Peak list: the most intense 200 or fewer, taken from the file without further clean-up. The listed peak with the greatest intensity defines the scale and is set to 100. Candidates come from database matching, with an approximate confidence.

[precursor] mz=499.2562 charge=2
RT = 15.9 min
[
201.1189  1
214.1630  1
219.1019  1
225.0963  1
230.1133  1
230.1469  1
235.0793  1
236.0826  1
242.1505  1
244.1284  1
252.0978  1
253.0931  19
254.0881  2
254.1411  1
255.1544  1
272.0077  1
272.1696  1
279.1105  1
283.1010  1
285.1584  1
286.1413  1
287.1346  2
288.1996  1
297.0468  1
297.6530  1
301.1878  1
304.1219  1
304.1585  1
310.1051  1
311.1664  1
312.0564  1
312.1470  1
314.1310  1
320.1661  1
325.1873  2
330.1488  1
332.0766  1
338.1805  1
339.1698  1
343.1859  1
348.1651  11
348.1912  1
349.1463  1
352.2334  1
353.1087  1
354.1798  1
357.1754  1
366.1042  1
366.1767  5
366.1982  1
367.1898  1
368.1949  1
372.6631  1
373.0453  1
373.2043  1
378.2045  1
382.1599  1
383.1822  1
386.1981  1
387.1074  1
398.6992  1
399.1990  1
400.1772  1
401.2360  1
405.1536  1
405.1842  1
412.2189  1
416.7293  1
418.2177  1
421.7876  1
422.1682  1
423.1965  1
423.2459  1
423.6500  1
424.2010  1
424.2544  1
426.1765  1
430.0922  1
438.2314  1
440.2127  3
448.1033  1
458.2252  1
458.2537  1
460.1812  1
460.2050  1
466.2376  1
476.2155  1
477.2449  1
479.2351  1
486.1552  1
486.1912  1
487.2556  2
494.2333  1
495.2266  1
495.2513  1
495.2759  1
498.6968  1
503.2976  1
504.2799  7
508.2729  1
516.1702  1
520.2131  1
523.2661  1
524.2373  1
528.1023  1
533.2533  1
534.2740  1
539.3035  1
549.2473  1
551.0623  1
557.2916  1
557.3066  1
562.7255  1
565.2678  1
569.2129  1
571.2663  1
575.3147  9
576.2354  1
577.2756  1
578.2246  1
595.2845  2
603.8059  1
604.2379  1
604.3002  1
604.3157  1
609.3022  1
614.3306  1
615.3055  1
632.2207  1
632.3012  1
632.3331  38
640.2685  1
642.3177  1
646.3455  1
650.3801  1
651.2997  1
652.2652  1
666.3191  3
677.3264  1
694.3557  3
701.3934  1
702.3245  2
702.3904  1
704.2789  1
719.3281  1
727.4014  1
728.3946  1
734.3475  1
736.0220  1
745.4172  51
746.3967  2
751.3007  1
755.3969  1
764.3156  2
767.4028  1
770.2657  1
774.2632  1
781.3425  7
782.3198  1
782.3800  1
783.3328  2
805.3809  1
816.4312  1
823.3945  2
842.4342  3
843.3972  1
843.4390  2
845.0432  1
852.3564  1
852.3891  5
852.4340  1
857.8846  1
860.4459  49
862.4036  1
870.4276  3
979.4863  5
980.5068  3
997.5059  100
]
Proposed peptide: HDIGATVER
Assignment confidence: high
Modified residues: none
Formula: C41H68N14O15
Monoisotopic mass: 996.4989 Da
Mass error: -1.0 ppm
Species: Caulobacter vibrioides
Identified fragments: 997.5059 = prec; 745.4172 = y7; 860.4459 = y8; 632.3331 = y6; 253.0931 = b2; 348.1651 = b3-H2O; 575.3147 = y5; 504.2799 = y4; 366.1767 = b3; 694.3557 = b7; 842.4342 = y8-H2O; 823.3945 = b8; 595.2845 = b6; 287.1346 = y2-NH3; 843.4390 = y8-H2O M+1; 487.2556 = y4-NH3; 805.3809 = b8-H2O; 423.1965 = b4; 615.3055 = y6-NH3; 476.2155 = b5-H2O; 577.2756 = b6-H2O; 304.1585 = y2; 235.0793 = b2-H2O; 405.1842 = b4-H2O; 386.1981 = y3-NH3; 338.1805 = a3; 557.3066 = y5-H2O; 357.1754 = internal DIGA; 242.1505 = internal IGA; 424.2010 = b4 M+1; 466.2376 = a5; 728.3946 = y7-NH3; 244.1284 = y4-NH3(2+); 614.3306 = y6-H2O; 494.2333 = b5; 230.1133 = internal GAT; 225.0963 = a2; 286.1413 = internal DIG; 727.4014 = y7-H2O

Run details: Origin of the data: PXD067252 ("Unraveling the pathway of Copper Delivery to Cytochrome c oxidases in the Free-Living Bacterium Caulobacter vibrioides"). This sample is of Caulobacter vibrioides NA1000 origin. The sample: strain: NA1000; material: whole cells. enzyme=trypsin. The instrument used was timsTOF Pro.